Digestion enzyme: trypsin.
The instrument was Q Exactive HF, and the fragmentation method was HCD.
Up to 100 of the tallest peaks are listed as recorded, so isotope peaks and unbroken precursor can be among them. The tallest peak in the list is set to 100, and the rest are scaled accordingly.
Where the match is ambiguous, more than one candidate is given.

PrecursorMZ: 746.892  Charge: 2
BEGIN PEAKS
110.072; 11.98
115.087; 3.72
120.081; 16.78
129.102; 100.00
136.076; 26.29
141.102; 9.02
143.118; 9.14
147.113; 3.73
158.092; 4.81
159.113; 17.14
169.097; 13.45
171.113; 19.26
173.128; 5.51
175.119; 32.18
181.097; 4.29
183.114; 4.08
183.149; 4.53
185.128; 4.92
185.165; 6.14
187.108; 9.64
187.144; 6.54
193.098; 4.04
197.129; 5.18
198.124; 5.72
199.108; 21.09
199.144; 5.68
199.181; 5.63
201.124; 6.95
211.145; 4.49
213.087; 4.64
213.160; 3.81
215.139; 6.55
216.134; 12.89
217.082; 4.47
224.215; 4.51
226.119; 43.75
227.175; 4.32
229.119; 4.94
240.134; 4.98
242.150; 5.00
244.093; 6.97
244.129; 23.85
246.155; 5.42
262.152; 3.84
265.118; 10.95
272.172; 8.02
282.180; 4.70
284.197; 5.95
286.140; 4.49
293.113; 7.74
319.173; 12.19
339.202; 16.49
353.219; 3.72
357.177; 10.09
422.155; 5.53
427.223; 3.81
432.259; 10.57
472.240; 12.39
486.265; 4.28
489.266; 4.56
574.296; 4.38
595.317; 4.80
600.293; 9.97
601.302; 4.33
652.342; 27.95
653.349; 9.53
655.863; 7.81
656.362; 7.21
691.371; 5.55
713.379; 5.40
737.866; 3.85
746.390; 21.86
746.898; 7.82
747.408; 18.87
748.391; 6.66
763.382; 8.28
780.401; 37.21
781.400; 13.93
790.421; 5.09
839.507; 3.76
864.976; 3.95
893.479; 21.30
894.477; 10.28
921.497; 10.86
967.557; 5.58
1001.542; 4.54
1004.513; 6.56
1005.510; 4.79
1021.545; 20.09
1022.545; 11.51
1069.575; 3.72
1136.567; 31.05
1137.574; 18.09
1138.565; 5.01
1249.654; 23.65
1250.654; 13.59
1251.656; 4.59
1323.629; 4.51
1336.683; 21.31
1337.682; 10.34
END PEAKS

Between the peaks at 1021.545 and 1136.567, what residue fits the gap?
For a gap of 115.022, the match is aspartate (D), with residue mass 115.027.

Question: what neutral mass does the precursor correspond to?
It is 1491.769 Da, since (m/z − 1.00728) × 2 gives that value.

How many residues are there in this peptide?
13 residues.

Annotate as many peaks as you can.
129.102,a1
136.076,Y immonium
143.118,LG-CO internal
158.092,y1-NH3
171.113,LG internal
173.128,SL-CO internal
175.119,y1
183.114,SL-H2O internal
201.124,SL internal
216.134,a2
226.119,b2-H2O
229.119,LD internal
242.150,QI internal
244.093,DQ internal
244.129,b2
262.152,y2
319.173,y3
339.202,b3-H2O
357.177,LDQ internal
432.259,y4
472.240,b4
595.317,y5
600.293,b5
652.342,y6
653.349,y6 M+1
713.379,b6
763.382,y7-NH3
780.401,y7
781.400,y7 M+1
893.479,y8
894.477,y8 M+1
1004.513,y9-NH3
1005.510,y9-NH3 M+1
1021.545,y9
1022.545,y9 M+1
1136.567,y10
1137.574,y10 M+1
1249.654,y11
1250.654,y11 M+1
1251.656,y11 M+2
1336.683,y12
1337.682,y12 M+1

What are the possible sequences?
- (cam)-VSLDQIQGYLGSR - 90%

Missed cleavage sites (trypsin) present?
None were missed.